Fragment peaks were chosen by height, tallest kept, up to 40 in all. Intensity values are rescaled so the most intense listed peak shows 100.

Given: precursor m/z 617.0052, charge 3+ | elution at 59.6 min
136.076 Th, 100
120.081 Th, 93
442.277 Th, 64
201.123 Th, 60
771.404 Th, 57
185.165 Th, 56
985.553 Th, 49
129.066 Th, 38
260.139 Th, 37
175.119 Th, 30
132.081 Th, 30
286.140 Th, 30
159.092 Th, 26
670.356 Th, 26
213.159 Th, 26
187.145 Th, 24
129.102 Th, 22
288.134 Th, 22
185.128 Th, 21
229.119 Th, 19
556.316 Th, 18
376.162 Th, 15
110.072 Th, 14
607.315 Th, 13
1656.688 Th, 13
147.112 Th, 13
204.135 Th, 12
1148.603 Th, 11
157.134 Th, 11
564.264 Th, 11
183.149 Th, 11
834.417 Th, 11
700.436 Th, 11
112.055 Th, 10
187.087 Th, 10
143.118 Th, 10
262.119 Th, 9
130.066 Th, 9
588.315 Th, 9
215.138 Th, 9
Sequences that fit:
  IVFNNLYTITNNPIGR, probability 0.99
Modified residues: none
Chemical formula: C84H133N23O24
Precursor mass error: +2.4 ppm
Explained intensity: 56%
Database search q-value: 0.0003
Precursor neutral mass: 1847.994 Da
Explained peaks:
ion	m/z
y1	175.119
y4	442.277
y5	556.316
y6	670.356
y7	771.404
y9	985.553
y10	1148.603
b2	213.159
b5	588.315
a2	185.165
int(TI-CO)	187.145
int(TI)	215.138
int(FN)	262.119
int(FNN)	376.162
imm. F	120.081
imm. Y	136.076

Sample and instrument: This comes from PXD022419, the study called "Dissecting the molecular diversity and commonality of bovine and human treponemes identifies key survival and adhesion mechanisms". Recorded for this sample: organism: Treponema pedis; material: cell pellet. The protease here was trypsin. Analysis was carried out on Q Exactive.